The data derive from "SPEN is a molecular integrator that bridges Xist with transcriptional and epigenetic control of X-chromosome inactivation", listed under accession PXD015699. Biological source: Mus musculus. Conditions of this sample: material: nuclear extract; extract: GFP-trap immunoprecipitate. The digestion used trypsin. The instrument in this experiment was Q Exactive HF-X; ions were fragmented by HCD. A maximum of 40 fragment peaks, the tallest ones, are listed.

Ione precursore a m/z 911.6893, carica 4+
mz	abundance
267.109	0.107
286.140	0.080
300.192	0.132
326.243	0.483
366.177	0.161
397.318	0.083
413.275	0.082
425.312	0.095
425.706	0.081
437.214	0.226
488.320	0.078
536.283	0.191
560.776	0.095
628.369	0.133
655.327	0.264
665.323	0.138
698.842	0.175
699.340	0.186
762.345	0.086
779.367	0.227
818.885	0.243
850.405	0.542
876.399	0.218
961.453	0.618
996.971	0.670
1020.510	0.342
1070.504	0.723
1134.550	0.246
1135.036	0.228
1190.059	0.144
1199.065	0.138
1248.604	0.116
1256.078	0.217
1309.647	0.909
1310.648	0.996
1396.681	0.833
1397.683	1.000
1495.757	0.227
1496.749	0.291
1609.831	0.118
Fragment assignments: 560.78 -> y11(2+), 762.35 -> y15(2+), 818.89 -> y16(2+) +L, 876.40 -> y17(2+) +D, 961.45 -> y19(2+) +GL, 996.97 -> y20(2+) +A, 1070.50 -> y21(2+) +F, 1256.08 -> y24(2+) +DQQ, 1397.68 -> y27(2+) +LGL, 267.11 -> b2 +(+42.01)-SH, 366.18 -> b3 +V, 437.21 -> b4 +A, 536.28 -> b5 +V, 665.32 -> b6 +E, 779.37 -> b7 +N, 850.41 -> b8 +A, 425.71 -> b8(2+), 1020.51 -> b10 +LG, 1190.06 -> y23-17(2+), 286.14 -> internal GLD
Possible identities:
#1 (+42.01)-SHVAVENALGLDQQFAGLDLNSSDNQSGGSTASRR, 99%
Modifications: acetylation on the N-terminus | Share of listed intensity explained: 51% | Cleavages seen: 16 of 34 | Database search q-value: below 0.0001 | From protein: RNA helicase (Ddx3x, B7ZWF1) | Position in protein: 2-36 | Precursor neutral mass: 3642.728 Da | Residues the ladder does not order: S1-H2, L9-G10, D12-Q14, G17-L18, N21-D24, N25-R35